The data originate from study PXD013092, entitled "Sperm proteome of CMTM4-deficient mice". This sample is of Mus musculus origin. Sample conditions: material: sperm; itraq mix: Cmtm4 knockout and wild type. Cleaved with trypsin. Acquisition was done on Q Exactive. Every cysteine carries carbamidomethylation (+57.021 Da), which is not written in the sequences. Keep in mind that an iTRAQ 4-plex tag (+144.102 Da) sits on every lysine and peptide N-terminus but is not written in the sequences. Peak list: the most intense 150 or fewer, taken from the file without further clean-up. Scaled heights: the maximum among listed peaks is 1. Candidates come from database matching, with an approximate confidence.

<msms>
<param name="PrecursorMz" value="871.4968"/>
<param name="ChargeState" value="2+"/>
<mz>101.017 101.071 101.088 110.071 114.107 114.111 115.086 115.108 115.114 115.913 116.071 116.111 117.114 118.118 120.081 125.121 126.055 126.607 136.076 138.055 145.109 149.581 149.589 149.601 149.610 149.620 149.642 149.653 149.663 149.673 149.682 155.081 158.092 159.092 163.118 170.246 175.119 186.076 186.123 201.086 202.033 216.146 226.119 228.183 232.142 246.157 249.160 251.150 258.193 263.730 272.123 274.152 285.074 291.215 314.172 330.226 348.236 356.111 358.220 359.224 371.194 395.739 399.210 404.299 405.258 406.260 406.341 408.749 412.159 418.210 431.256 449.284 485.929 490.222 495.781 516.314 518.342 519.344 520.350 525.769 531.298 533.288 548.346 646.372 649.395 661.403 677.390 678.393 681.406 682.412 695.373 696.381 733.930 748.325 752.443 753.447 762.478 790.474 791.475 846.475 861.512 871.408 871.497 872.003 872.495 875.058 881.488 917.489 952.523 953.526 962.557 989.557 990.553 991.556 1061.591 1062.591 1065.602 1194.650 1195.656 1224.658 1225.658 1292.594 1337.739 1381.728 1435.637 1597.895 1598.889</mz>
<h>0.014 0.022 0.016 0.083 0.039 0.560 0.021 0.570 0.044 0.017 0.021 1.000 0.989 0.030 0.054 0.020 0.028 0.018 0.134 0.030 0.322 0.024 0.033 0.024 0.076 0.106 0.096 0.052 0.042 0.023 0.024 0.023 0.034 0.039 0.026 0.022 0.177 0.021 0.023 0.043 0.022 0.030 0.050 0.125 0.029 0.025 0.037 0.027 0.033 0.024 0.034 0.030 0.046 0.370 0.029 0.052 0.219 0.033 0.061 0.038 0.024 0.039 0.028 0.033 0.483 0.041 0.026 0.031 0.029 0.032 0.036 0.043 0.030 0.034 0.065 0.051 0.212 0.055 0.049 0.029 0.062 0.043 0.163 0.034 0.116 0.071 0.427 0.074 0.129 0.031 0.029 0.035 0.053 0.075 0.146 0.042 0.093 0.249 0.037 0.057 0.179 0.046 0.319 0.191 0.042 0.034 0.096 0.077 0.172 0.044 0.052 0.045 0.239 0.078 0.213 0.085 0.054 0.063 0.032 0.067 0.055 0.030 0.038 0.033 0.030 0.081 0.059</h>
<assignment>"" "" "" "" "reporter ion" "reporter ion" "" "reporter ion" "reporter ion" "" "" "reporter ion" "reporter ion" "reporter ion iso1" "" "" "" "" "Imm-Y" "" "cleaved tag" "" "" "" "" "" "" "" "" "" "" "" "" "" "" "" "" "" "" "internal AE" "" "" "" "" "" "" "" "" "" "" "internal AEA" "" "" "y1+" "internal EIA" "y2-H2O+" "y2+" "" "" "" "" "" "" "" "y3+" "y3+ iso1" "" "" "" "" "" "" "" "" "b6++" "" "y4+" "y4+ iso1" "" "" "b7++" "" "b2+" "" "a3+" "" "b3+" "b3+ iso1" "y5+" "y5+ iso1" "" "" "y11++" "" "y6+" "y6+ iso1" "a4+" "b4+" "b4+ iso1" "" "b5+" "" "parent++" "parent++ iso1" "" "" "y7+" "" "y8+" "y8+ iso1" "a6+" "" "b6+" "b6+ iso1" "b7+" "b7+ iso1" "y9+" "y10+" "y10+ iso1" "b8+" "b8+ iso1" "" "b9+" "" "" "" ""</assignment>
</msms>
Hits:
- MKEIAEAYLGGK	firm, 99%
Mods: only the fixed ones
Chemical formula: C70[13C]9H132N17[15N]3O21S
Bonds covered: 11 of 11
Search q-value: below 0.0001
Neutral mass: 1740.979 Da